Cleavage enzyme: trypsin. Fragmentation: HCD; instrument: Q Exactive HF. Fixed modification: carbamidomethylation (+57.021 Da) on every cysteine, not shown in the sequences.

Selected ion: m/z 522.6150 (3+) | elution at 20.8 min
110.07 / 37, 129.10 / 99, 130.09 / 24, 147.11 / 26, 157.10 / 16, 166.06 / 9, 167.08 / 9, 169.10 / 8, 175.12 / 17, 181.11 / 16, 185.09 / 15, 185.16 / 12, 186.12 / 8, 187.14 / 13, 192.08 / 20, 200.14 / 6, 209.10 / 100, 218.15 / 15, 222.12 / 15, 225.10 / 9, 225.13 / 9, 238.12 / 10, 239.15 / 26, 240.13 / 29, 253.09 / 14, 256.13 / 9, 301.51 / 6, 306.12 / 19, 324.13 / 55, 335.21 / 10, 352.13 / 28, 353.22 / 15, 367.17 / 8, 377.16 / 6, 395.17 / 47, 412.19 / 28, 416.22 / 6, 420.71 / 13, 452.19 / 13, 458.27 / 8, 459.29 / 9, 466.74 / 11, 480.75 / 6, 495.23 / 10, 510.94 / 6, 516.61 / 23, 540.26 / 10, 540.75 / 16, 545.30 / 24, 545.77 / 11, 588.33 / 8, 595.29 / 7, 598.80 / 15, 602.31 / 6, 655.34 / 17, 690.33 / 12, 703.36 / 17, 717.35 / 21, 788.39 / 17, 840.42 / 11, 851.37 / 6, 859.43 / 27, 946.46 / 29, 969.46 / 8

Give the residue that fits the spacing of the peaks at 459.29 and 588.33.
Gap of 129.04 observed, consistent with residue mass 129.04 for glutamate (E).

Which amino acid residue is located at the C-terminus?
Lysine, K.

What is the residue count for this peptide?
13 residues long.

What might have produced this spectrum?
QKIVQEHDELQAK (99%)

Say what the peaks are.
147.11: y1, 218.15: y2, 459.29: y4, 588.33: y5, 703.36: y6, 840.42: y7, 420.71: y7^2, 969.46: y8, 598.80: y10^2, 655.34: y11^2, 129.10: y1-H2O, 130.09: y1-NH3, 200.14: y2-H2O, 540.26: y9-H2O^2, 540.75: y9-NH3^2, 239.15: b2-H2O, 240.13: b2-NH3, 353.22: b3-NH3, 480.75: b8-H2O^2, 545.77: b9-NH3^2, 516.61: parent-H2O^3, 377.16: internal-QEH-H2O, 395.17: internal-QEH, 110.07: H immonium

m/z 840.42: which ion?
At m/z 840.42 the ion is y7, which denotes the last 7 residues (HDELQAK), charge 1+.

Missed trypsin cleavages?
Uncut after K2; total 1.

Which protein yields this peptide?
DNA gyrase subunit A (gyrA, A0ABY6I8N7), residues 456 to 468.

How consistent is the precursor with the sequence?
Calc. m/z 522.6142, error +1.4 ppm.